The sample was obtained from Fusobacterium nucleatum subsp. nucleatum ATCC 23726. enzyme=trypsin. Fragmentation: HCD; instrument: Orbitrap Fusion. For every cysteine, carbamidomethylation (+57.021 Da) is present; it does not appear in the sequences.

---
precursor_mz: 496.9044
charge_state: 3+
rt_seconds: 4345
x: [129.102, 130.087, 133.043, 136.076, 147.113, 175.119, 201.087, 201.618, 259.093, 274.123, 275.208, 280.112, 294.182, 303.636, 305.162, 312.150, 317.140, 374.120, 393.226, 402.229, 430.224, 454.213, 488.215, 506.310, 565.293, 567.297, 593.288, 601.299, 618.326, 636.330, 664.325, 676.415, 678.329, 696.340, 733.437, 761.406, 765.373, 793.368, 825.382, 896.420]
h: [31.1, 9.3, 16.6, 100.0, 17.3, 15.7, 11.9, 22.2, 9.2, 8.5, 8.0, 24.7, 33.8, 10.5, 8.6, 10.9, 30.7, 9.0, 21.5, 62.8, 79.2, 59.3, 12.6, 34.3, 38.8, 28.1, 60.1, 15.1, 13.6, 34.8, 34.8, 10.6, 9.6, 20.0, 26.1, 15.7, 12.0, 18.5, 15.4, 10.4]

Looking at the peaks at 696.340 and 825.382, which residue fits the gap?
Here the gap is 129.042, a match for glutamate (E) with its residue mass of 129.043.

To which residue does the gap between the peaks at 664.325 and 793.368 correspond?
Spacing 129.043 -> glutamate (E), residue mass 129.043.

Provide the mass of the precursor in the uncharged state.
Neutral mass: 1487.691 Da; formula: (m/z − 1.00728) × 3.

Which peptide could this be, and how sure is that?
RCIYAEEICFK
P(correct): 99%

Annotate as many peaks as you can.
129.102 = y1-H2O; 130.087 = y1-NH3; 133.043 = Imm-C(cam); 136.076 = Imm-Y; 147.113 = y1; 201.087 = int AE; 259.093 = int EE; 274.123 = int CI; 294.182 = y2; 317.140 = b2; 402.229 = a3; 430.224 = b3; 454.213 = y3; 565.293 = a4; 567.297 = y4; 593.288 = b4; 636.330 = a5; 664.325 = b5; 678.329 = y5-H2O; 696.340 = y5; 765.373 = a6; 793.368 = b6; 825.382 = y6; 896.420 = y7
Likely co-fragmented peptide: KDGHANMGGILAFR, charge 3, m/z 496.26; its peaks: 175.119 = y1; 393.226 = y3; 506.310 = y4; 676.415 = y6; 733.437 = y7